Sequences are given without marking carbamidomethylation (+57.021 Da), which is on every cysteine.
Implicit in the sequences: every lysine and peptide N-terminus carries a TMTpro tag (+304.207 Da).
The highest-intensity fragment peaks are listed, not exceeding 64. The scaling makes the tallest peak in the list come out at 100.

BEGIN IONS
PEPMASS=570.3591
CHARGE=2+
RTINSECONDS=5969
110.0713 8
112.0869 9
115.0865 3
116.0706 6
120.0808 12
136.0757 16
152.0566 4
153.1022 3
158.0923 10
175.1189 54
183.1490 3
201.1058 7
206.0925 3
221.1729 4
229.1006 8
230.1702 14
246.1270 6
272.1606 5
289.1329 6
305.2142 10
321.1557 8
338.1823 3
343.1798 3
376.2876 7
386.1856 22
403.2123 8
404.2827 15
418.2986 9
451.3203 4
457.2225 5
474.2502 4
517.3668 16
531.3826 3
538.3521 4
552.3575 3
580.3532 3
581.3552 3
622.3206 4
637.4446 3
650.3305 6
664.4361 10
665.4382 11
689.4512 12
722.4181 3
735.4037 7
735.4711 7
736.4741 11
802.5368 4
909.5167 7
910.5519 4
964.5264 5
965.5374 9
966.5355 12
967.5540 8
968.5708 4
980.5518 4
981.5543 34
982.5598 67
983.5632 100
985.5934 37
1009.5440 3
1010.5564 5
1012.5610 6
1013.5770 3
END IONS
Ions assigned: 175.1189 y1 +R, 338.1823 y2 +Y, 722.4181 y6, 418.2986 b1 +L, 531.3826 b2 +L, 689.4512 b4 +AS, 802.5368 b5 +L, 158.0923 y1-NH3, 321.1557 y2-NH3, 112.0869 imm(R-NH3), 136.0757 imm(Y), 305.2142 intact tag
Best hit: LLASLYR
Match confidence: 40%
Other contenders: LLTGLYR (15%); other (45%)
Different peptides fit this precursor.
Likely co-fragmented peptide: VLFAPMR (2+), giving 403.2123 y3, 474.2502 y4, 517.3668 b2, 664.4361 b3, 735.4711 b4

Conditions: The sample comes from Homo sapiens. The enzyme used for digestion was trypsin. MS instrument: Orbitrap Exploris 480 | fragmentation: HCD.